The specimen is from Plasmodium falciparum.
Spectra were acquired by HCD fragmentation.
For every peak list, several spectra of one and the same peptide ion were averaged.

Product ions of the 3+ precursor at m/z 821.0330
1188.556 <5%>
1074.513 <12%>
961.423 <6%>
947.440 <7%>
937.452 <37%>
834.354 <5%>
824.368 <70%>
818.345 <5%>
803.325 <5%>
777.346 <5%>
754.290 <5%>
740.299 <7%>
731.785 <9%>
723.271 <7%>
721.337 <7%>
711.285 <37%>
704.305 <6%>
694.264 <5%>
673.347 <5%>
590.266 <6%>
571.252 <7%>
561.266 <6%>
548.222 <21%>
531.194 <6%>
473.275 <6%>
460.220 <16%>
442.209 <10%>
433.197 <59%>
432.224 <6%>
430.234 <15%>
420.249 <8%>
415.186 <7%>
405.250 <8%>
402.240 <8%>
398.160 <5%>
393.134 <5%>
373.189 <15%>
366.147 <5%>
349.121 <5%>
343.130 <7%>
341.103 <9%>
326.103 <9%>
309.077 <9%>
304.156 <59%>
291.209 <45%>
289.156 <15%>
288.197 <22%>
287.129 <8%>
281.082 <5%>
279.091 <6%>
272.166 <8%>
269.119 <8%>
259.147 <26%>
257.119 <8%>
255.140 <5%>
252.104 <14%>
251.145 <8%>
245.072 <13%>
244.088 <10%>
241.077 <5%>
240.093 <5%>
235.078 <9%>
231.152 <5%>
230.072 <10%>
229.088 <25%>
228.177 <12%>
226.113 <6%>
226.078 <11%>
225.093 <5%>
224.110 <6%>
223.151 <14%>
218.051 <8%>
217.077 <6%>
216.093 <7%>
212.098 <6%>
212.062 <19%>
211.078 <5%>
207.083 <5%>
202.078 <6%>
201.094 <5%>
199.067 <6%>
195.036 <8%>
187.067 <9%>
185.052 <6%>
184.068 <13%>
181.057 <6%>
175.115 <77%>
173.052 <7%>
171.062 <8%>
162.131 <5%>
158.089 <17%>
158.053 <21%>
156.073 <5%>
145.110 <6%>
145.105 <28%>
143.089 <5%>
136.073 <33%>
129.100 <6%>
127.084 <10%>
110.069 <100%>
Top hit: (itraq4)-NNSENNNNNNNHILYDEER
Confidence: very high
Modifications: an iTRAQ 4-plex tag on the N-terminus
Theoretical neutral mass: 2460.0772 Da
Explained intensity: 63%
Order not fixed by the main ion series: E4-N10
Annotation: 110.069 H immonium, 175.115 y1, 824.368 y6, 304.156 y2, 433.197 y3, 711.285 y5, 937.452 y7, 136.073 Y immonium, 145.105 intact tag, 259.147 b1, 229.088 int NN, 548.222 y4, 158.089 y1-NH3, 460.220 b3, 373.189 b2, 252.104 int NH, 223.151 int HI-CO, 184.068 int NS-H2O, 245.072 int DE, 1074.513 y8, 226.078 int EN-H2O, 442.209 b3-H2O, 244.088 int EN, 251.145 int HI, 287.129 y2-NH3, 415.186 y3-H2O, 343.130 int NNN, 216.093 int EN-CO, 571.252 b4-H2O, 199.067 int SE-H2O, 432.224 a3, 279.091 int YD, 224.110 int NH-CO, 531.194 y4-NH3, 217.077 int SE, 202.078 int NS, 754.290 b12-NH3²⁺, 231.152 a1, 366.147 int NNH, 694.264 y5-NH3, 201.094 int NN-CO, 1188.556 y9